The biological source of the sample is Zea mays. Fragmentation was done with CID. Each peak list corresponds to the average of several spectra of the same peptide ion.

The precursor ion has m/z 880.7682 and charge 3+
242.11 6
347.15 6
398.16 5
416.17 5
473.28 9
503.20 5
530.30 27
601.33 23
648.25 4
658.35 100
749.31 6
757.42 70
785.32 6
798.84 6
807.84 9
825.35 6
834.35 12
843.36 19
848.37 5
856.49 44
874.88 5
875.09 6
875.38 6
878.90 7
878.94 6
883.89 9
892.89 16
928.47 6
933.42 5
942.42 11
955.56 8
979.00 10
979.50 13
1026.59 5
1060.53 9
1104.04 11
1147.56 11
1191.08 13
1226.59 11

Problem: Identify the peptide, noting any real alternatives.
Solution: STASSSYTVVDHTYDAVVVGAGGAGLR
Certainty: very high, 99%
Alternatives: none close

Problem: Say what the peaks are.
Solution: b3-H2O 242.11 | b4 347.15 | b5-H2O 416.17 | y5 473.28 | b6-H2O 503.20 | y6 530.30 | y7 601.33 | y8 658.35 | y9 757.42 | b8 785.32 | b15++ 807.84 | b16-H2O++ 834.35 | b16++ 843.36 | y10 856.49 | prec-NH3+++ 875.09 | y18++ 878.94 | b17-H2O++ 883.89 | b17++ 892.89 | y19++ 928.47 | b18-H2O++ 933.42 | b18++ 942.42 | y11 955.56 | y20++ 979.00 | y20++ iso1 979.50 | y12 1026.59 | y21++ 1060.53 | y22++ 1104.04 | y23++ 1147.56 | y24++ 1191.08 | y25++ 1226.59

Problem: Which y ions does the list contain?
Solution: y5, y6, y7, y8, y9, y10, y11, y12, y18, y19, y20, y21, y22, y23, y24 and y25.

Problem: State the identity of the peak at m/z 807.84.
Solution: Peak m/z 807.84 -> b15++: the first 15 residues (STASSSYTVVDHTYD), charge 2+.

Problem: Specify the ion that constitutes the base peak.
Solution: m/z 658.35 corresponds to y8, i.e. the last 8 residues (GAGGAGLR), charge 1+.